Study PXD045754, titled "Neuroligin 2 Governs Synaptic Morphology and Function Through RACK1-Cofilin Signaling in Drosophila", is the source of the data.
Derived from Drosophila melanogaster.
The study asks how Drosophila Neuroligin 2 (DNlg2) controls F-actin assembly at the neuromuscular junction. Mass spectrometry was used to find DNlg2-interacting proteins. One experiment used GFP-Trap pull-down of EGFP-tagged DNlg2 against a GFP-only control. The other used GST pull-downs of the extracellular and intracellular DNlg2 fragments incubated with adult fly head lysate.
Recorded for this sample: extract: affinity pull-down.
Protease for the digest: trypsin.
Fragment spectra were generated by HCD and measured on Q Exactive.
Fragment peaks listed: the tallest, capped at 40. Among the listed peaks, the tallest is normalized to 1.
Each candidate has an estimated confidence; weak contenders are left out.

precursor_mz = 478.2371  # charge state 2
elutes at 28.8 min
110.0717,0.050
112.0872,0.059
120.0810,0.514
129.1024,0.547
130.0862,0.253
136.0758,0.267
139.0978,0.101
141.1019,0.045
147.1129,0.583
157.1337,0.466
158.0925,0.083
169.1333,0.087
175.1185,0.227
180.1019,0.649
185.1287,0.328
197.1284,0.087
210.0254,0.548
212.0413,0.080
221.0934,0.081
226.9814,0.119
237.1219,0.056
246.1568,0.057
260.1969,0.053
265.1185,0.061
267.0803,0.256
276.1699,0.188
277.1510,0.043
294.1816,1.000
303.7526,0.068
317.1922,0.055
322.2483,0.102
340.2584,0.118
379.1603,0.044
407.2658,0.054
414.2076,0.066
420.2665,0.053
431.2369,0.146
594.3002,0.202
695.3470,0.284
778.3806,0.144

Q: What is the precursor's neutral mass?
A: (m/z − 1.00728) × 2 = 954.460 Da.

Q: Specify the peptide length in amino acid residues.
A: 8 residues long.

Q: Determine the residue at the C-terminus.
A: R, that is, arginine.

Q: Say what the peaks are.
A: y1+ +R = 175.1185, y2+ +A = 246.1568, y3+ +A = 317.1922, y4+ +N = 431.2369, y5+ +Y = 594.3002, y6+ +T = 695.3470, y1-NH3+ = 158.0925, y4-NH3+ = 414.2076, y7-CH4SO+ = 778.3806, b2-CH4SO+ = 197.1284, R-NH3 immonium = 112.0872, Y immonium = 136.0758

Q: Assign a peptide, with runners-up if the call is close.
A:
1. LM[+15.9949]TYNAAR, 0.99

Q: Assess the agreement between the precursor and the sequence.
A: Against the calculated m/z of 478.2369, the error is +0.4 ppm.

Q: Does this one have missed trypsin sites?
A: Missed sites: 0.